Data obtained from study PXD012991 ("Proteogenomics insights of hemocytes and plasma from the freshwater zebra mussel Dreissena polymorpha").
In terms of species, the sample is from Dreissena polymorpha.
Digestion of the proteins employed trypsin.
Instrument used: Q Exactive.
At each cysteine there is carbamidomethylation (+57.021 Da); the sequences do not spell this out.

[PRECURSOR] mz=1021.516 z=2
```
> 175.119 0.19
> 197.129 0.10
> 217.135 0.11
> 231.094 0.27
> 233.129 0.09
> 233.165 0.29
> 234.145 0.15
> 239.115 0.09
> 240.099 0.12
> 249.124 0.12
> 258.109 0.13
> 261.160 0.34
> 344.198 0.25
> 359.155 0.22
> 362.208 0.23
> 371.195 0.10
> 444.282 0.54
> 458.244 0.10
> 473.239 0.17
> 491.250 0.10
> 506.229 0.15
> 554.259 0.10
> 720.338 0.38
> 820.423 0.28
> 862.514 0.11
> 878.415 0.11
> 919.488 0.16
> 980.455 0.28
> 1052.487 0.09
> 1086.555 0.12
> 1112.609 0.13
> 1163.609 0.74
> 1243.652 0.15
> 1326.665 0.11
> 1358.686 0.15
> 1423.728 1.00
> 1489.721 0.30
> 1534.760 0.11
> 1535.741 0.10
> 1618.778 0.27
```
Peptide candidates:
- IFTEQPYPFVNFDPISK: 99%
Modified residues: none | Matched intensity: 66% | Cleavages seen: 10 of 16 | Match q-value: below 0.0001 | Protein match: Inositol polyphosphate-related phosphatase domain-containing protein (DPMN_012934, A0A9D4N6F7) | Residues: 339-355 | Organism: Dreissena polymorpha | Order not fixed by the main ion series: I1-F2, P8-F9, N11-D13, P14-I15, S16-K17
Annotation: a2 = 233.17, y2 = 234.15, internal EQ-H2O = 240.10, internal FT = 249.12, internal EQ = 258.11, b2 = 261.16, b3-H2O = 344.20, internal TEQ = 359.16, b3 = 362.21, y4 = 444.28, internal PFVN = 458.24, b4-H2O = 473.24, b4 = 491.25, internal FTEQ = 506.23, internal PFVNFD = 720.34, y7 = 820.42, y8 = 919.49, y10 = 1163.61, y11 = 1326.67, y12 = 1423.73, y13-NH3 = 1534.76